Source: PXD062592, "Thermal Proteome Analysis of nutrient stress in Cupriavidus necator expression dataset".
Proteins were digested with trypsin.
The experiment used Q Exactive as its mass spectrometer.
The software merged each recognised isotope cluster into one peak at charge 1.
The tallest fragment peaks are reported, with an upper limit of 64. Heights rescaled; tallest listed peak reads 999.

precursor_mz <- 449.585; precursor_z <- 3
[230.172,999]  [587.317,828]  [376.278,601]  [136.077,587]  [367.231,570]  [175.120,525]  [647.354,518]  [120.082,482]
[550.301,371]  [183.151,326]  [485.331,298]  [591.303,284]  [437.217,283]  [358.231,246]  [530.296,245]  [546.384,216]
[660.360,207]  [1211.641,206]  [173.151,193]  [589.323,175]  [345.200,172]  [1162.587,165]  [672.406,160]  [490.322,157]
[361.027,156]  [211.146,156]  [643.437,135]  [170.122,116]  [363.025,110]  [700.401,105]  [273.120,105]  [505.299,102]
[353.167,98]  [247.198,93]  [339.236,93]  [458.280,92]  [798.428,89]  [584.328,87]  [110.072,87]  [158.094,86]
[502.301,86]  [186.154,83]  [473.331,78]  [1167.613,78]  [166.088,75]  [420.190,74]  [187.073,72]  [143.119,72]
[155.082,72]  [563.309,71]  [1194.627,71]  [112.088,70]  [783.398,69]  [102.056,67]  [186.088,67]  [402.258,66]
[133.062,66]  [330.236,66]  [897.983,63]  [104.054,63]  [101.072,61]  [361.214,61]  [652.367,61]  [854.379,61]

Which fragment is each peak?
110.072 (immonium H), 112.088 (immonium R-NH3), 120.082 (immonium F), 136.077 (immonium Y), 158.094 (y1-NH3), 175.120 (y1), 183.151 (internal-LP-CO), 211.146 (internal-LP), 230.172 (tag ion), 273.120 (y2-NH3), 339.236 (a1), 367.231 (b1), 420.190 (y3-NH3), 437.217 (y3), 502.301 (a2), 530.296 (b2), 550.301 (y4), 587.317 (b3), 647.354 (y5), 672.406 (a4), 700.401 (b4)

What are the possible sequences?
(+229.16)-HYGLPLFDR (prob. 99%)

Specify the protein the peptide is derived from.
HTH-type transcriptional regulator MetR (H16_B1580, Q0K0V7), residues 43 to 51.

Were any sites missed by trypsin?
None were missed.

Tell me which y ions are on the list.
y1, y3, y4 and y5.